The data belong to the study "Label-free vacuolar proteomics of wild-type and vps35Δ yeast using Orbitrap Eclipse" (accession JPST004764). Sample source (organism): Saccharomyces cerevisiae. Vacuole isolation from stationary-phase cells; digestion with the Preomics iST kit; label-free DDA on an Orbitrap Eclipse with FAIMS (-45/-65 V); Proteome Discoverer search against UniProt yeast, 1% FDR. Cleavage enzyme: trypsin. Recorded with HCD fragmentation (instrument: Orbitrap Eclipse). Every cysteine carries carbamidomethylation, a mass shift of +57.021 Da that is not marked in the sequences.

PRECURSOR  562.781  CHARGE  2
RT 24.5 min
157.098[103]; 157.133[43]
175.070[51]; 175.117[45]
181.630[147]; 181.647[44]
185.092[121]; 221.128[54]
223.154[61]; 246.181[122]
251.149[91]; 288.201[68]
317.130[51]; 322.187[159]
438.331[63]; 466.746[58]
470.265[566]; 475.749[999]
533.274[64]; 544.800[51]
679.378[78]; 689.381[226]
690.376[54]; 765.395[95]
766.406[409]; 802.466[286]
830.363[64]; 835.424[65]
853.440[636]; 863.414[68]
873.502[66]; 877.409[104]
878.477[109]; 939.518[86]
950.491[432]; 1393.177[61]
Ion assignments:
y1 +R	175.117
y2 +I	288.201
y5 +DLY	679.378
y6 +S	766.406
y7 +S	853.440
y8 +P	950.491
y8^2+	475.749
b2 +SS	175.070
y7-H2O	835.424
y8-H2O^2+	466.746
SP-CO internal	157.098
SP internal	185.092
Sequences that fit: {"SSPSSDLYIR": "firm"}
Share of listed intensity explained: 53%
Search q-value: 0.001
Protein: General transcriptional corepressor TUP1 (TUP1, P16649)
Protein positions: 438-447
Species: Saccharomyces cerevisiae
Observed mass: 1123.547 Da
Termini: one end was not made by the enzyme
Residues the ladder does not order: D6-Y8